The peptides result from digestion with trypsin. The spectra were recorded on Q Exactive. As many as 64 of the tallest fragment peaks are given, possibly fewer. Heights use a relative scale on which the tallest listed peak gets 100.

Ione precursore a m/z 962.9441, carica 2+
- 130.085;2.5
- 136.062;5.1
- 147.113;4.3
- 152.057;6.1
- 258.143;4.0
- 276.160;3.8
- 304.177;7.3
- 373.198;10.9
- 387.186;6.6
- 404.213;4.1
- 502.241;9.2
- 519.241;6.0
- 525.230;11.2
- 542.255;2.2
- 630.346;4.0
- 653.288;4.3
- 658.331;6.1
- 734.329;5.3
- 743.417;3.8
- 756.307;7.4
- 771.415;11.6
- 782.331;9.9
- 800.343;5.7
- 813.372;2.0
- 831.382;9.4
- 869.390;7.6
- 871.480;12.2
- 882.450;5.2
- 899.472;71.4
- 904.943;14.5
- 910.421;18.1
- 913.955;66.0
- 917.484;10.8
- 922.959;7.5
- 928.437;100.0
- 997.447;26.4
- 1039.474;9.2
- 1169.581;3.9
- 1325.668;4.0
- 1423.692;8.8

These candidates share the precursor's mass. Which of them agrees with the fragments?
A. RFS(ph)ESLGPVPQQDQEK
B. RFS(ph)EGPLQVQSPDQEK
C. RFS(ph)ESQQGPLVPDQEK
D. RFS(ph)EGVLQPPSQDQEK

RFS(ph)EGVLQPPSQDQEK, option D.

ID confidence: 99%
Assignments:
ion	m/z
y1-NH3	130.085
y1	147.113
y2-H2O	258.143
b2	304.177
b3-H3PO4	373.198
y3-NH3	387.186
y3	404.213
b4-H3PO4	502.241
y4	519.241
int PPSQD	525.230
int PPSQDQ	653.288
b6-H3PO4	658.331
y6	734.329
b6	756.307
b7-H3PO4	771.415
y7-H2O	813.372
y7	831.382
b7	869.390
b8-H3PO4	899.472
y8-H2O	910.421
p-H3PO4++	913.955
y8	928.437
b8	997.447
y9-NH3	1039.474
y10	1169.581
y12	1325.668
b13-H3PO4	1423.692